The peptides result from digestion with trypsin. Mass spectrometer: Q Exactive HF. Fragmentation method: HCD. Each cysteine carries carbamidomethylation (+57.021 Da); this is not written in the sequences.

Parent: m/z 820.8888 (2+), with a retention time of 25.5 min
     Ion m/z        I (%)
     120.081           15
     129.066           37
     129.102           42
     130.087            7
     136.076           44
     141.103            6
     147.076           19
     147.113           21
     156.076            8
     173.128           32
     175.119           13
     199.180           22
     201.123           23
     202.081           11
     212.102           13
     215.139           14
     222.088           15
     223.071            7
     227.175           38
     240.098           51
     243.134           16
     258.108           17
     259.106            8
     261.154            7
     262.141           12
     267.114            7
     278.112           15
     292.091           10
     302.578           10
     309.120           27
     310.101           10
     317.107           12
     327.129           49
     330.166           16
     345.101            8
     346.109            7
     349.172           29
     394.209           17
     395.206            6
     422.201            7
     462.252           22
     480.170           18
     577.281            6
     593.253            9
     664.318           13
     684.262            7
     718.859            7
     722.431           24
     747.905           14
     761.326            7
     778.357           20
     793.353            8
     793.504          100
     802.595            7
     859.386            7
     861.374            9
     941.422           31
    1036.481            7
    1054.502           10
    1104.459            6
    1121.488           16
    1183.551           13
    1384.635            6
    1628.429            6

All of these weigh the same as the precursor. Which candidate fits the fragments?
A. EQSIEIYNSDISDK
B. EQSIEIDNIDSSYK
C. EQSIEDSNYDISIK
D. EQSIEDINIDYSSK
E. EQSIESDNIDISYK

Answer: A, EQSIEIYNSDISDK.

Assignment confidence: 0.99
What each peak is: 129.102 -> y1-H2O, 130.087 -> y1-NH3, 136.076 -> Y immonium, 147.113 -> y1, 240.098 -> b2-H2O, 258.108 -> b2, 262.141 -> y2, 317.107 -> NSD internal, 327.129 -> b3-H2O, 330.166 -> SIE internal, 349.172 -> y3, 462.252 -> y4, 480.170 -> YNSD internal, 577.281 -> y5, 664.318 -> y6, 761.326 -> y7-NH3, 778.357 -> y7, 941.422 -> y8, 1036.481 -> y9-H2O, 1054.502 -> y9, 1183.551 -> y10